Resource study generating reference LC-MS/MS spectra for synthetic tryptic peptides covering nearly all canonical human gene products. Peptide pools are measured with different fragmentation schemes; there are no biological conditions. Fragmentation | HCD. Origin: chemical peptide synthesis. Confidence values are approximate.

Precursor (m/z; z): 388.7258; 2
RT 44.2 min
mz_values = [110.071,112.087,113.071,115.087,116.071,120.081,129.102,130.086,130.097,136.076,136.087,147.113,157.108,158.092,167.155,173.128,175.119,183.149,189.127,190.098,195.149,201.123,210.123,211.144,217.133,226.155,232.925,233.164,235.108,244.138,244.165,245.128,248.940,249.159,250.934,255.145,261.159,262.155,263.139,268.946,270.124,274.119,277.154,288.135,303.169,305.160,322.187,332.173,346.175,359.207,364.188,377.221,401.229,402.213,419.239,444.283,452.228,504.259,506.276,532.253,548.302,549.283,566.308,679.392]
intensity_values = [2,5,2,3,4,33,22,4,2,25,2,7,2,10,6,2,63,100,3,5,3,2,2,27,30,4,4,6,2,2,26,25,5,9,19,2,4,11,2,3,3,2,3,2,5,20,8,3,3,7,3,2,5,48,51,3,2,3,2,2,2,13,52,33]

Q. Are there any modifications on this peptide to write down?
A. No modifications to list.

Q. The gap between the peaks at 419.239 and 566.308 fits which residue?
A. The spacing of 147.069 matches phenylalanine (F), whose residue mass is 147.068.

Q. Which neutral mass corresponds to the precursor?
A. 775.437 Da; that is (m/z − 1.00728) times 2.

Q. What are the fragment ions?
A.
175.119 y_1 +R
322.187 y_2 +F
419.239 y_3 +P
566.308 y_4 +F
679.392 y_5 +L
211.144 b_2 +PL
157.108 y_1-H2O
158.092 y_1-NH3
305.160 y_2-NH3
401.229 y_3-H2O
402.213 y_3-NH3
549.283 y_4-NH3
183.149 a_2
217.133 int FP-CO
233.164 int LF-CO
245.128 int FP
261.159 int LF
112.087 imm R-NH3
120.081 imm F

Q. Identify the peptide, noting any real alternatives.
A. PLFPFR
Confidence in the match: confident

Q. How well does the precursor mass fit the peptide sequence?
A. By calculation the m/z is 388.7263, which means an error of -1.3 ppm.